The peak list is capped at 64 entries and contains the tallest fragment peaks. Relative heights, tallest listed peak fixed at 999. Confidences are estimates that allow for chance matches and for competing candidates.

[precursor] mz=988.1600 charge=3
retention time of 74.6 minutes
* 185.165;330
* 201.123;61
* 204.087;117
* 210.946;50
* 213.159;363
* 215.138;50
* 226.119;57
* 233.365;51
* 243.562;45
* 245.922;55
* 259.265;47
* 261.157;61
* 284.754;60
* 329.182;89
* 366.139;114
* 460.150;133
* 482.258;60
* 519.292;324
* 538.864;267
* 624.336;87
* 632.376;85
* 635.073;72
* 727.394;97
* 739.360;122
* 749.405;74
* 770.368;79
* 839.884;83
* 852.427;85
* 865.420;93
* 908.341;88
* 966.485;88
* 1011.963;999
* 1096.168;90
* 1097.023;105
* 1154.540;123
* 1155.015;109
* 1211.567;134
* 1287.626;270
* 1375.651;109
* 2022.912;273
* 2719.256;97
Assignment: VILSQLDGIPC[Carbamidomethyl]SDYINASYIDGYKEK picked at isotope +1, leaning, 80%; else VILSQ[Deamidated]LDGIPC[Carbamidomethyl]SDYINASYIDGYKEK, doubtful, 10%
The extra dalton could be deamidation or an isotope peak.
Protein match: Receptor-type tyrosine-protein phosphatase epsilon (PTPRE, P23469); Organism: Homo sapiens
Interpreted peaks, taking the likeliest candidate: [(185.17, "a2"), (201.12, "internal LS"), (213.16, "b2"), (329.18, "internal LSQ"), (460.15, "internal PC[Carbamidomethyl]SD"), (624.34, "y5"), (739.36, "y6"), (1011.96, "y17 2+"), (1097.02, "y19 2+"), (1154.54, "y20 2+"), (1287.63, "y11"), (2022.91, "y17")]

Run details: This one is from Homo sapiens. The sample: material: exosomes (extracellular vesicles) from AML blasts; clinical group: acute myeloid leukemia; method: LC-MS/MS, Q Exactive. The enzyme used for digestion was trypsin. The fragments were produced by HCD.